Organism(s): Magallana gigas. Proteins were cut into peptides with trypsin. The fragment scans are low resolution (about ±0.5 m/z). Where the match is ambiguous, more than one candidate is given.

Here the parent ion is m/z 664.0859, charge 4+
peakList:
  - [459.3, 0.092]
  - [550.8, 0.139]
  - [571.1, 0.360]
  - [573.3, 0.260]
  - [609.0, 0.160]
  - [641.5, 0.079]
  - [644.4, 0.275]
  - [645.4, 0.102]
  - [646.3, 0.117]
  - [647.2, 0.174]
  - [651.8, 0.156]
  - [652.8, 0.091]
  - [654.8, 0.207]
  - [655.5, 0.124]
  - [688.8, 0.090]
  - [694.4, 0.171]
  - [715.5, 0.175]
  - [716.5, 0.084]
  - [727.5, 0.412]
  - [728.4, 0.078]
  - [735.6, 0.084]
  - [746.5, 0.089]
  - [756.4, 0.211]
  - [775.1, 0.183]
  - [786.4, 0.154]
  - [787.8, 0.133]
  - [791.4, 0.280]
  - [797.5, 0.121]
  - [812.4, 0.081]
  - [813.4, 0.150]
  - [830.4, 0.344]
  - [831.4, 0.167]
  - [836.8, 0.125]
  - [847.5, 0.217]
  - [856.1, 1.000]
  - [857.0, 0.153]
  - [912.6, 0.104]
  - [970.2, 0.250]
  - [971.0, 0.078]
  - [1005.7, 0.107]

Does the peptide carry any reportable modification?
No, there is none to report.

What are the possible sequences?
LTQENFDLQHQVQELDAANAGLAK
Probability: 99%

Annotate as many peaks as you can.
856.1: b14++, 727.5: b12++, 830.4: y9, 791.4: b13++, 644.4: y7, 573.3: y6, 970.2: b16++, 715.5: y8, 831.4: y9 13C, 813.4: y9-NH3, 1005.7: b17++, 912.6: b15++, 645.4: y7 13C, 459.3: y5, 716.5: y8 13C, 812.4: y9-H2O, 641.5: y13-H2O++

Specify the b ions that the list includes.
b12, b13, b14, b15, b16 and b17.

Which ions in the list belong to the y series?
y5, y6, y7, y8 and y9.